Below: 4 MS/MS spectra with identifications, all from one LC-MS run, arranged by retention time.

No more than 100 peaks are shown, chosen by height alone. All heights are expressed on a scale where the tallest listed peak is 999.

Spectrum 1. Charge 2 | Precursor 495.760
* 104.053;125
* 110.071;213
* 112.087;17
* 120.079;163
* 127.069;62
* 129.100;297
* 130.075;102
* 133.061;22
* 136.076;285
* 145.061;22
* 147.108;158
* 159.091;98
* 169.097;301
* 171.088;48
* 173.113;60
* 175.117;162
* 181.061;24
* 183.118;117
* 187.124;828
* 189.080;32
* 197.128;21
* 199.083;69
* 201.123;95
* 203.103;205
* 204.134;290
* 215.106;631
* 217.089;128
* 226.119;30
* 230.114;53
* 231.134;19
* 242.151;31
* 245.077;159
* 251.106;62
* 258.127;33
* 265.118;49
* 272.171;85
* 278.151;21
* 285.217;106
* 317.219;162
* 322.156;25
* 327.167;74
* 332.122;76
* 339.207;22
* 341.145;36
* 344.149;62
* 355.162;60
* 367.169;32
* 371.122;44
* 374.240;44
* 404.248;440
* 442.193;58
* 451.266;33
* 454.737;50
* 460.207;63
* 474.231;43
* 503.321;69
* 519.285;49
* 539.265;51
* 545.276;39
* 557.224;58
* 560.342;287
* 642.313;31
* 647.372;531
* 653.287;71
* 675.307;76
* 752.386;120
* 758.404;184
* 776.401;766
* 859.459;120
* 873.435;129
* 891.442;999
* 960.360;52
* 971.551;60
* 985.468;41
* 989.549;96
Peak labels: y2 = 204.134; y3 = 317.219; y4 = 404.248; y5 = 503.321; y6 = 560.342; y7 = 647.372; y9 = 891.442; b2 = 215.106; b3 = 344.149; y8-H2O = 758.404; y9-H2O = 873.435; SG internal = 145.061; SI internal = 201.123; DE internal = 245.077
Top hit: VDESGVSIGK 0.99

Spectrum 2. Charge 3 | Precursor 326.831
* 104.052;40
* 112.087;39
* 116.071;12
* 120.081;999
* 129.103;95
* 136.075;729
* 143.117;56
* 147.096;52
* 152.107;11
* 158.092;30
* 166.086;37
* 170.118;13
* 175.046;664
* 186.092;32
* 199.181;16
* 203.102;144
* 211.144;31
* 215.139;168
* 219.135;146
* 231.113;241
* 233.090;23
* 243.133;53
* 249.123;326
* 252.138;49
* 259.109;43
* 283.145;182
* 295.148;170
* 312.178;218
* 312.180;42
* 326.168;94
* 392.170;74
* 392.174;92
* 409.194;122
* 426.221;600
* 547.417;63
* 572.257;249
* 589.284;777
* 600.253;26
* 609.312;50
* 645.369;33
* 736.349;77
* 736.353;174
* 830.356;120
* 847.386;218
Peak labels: y2 = 312.178; y3 = 426.221; y4 = 589.284; y4++ = 295.148; y5 = 736.353; b2 = 243.133; y1-NH3 = 158.092; y3-NH3 = 409.194; y4-NH3 = 572.257; y6-H2O = 847.386; a2 = 215.139; immonium R-NH3 = 112.087; immonium F = 120.081; immonium Y = 136.075
Top hit: LEFYNHR 0.98

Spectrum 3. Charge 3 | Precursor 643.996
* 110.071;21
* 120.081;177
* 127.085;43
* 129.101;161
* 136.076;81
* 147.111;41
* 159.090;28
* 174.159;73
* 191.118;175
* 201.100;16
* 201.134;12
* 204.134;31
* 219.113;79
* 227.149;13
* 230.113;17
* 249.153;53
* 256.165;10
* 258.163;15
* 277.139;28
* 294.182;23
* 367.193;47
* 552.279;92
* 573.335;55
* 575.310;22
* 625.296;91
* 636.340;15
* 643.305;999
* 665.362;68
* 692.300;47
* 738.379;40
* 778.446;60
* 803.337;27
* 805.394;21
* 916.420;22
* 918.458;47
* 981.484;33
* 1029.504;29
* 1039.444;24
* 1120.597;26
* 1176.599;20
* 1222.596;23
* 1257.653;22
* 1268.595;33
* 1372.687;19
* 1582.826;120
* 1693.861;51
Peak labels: y1 = 147.111; y2 = 204.134; y5 = 552.279; y6 = 665.362; y7 = 778.446; y10 = 1120.597; y11 = 1257.653; y12 = 1372.687; y14 = 1582.826; b2 = 219.113; b9 = 1039.444; y1-H2O = 129.101; y15-H2O = 1693.861; b2-H2O = 201.100; a2 = 191.118; PIDHND internal = 692.300; immonium H = 110.071; immonium F = 120.081; immonium Y = 136.076
Top hit: AFEPIDHNDILIGQYGK 0.99

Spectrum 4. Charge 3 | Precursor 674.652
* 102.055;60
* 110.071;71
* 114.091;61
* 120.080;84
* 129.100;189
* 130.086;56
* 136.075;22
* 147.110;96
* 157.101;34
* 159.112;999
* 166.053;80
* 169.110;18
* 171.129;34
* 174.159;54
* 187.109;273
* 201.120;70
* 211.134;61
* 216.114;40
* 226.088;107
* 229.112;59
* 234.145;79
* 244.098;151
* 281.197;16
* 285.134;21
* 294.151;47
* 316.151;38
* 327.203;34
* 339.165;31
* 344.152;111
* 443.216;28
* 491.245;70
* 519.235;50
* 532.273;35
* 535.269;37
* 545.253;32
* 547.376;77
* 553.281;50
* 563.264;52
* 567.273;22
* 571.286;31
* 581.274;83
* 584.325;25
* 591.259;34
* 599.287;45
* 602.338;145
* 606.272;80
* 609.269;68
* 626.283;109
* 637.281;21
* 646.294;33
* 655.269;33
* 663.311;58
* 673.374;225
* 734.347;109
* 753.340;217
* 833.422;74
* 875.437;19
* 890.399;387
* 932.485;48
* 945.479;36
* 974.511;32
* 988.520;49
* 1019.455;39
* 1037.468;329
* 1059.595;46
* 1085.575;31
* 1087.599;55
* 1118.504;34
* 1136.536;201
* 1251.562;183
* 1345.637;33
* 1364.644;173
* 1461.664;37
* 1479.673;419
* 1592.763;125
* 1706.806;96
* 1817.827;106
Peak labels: y1 = 147.110; y2 = 234.145; y4 = 491.245; y5 = 606.272; y6 = 753.340; y7 = 890.399; y8 = 1037.468; y8++ = 519.235; y9 = 1136.536; y10 = 1251.562; y10++ = 626.283; y11 = 1364.644; y12 = 1479.673; y13 = 1592.763; y14 = 1706.806; b2 = 187.109; b3 = 316.151; y1-NH3 = 130.086; y8-H2O = 1019.455; y12-H2O = 1461.664; y15-H2O = 1817.827; a2 = 159.112; FH internal = 285.134; DLDV internal = 443.216; immonium E = 102.055; immonium H = 110.071; immonium F = 120.080
Top hit: SVENIDLDVFHFDEQSK 0.99

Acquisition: Proteolytic enzyme: trypsin.